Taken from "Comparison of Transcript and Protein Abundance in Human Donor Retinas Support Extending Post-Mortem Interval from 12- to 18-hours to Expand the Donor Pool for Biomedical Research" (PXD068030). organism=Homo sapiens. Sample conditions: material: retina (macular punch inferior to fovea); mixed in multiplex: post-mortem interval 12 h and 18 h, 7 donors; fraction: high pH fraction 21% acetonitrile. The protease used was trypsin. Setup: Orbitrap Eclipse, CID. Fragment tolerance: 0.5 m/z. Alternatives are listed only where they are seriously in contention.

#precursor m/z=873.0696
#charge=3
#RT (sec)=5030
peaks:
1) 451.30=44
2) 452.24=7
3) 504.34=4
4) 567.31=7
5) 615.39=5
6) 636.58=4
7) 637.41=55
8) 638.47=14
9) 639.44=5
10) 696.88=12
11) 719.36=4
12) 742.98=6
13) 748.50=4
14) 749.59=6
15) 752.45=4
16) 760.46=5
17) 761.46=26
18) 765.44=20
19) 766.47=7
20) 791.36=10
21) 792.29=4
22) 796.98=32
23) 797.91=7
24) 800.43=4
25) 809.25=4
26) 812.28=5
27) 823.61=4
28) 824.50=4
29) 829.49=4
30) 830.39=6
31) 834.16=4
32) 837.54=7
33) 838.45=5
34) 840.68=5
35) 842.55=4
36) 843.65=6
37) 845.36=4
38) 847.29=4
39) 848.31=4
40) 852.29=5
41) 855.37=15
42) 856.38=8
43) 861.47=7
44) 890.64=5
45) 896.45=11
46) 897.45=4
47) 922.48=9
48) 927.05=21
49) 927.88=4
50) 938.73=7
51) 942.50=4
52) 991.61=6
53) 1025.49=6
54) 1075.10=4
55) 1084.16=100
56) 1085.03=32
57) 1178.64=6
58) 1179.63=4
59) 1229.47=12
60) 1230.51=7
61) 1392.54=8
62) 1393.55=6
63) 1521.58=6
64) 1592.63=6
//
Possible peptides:
#1 (tmtpro)-EEDIMC(cam)M(ox)YEAEMQWK(tmtpro) (50%)
#2 (tmtpro)-EEDIM(ox)C(cam)MYEAEMQWK(tmtpro) (45%)
These differ only in where the modification sits.
From protein: NADH dehydrogenase [ubiquinone] 1 beta subcomplex subunit 10 (NDUFB10, O96000)
Residues: 73-87
Species: Homo sapiens
Precursor neutral mass: 2616.187 Da
Fragment assignments under the best match:
* 451.30 = y1
* 452.24 = y1 M+1
* 615.39 = b7++
* 637.41 = y2
* 638.47 = y2 M+1
* 696.88 = b8++
* 748.50 = y3-NH3
* 761.46 = b9++
* 765.44 = y3
* 766.47 = y3 M+1
* 791.36 = b4
* 792.29 = b4 M+1
* 796.98 = b10++
* 852.29 = b11-H2O++
* 861.47 = b11++
* 896.45 = y4
* 897.45 = y4 M+1
* 922.48 = b5
* 927.05 = b12++
* 1025.49 = y5
* 1084.16 = b14++
* 1229.47 = b7
* 1230.51 = b7 M+1
* 1392.54 = b8
* 1393.55 = b8 M+1
* 1521.58 = b9
* 1592.63 = b10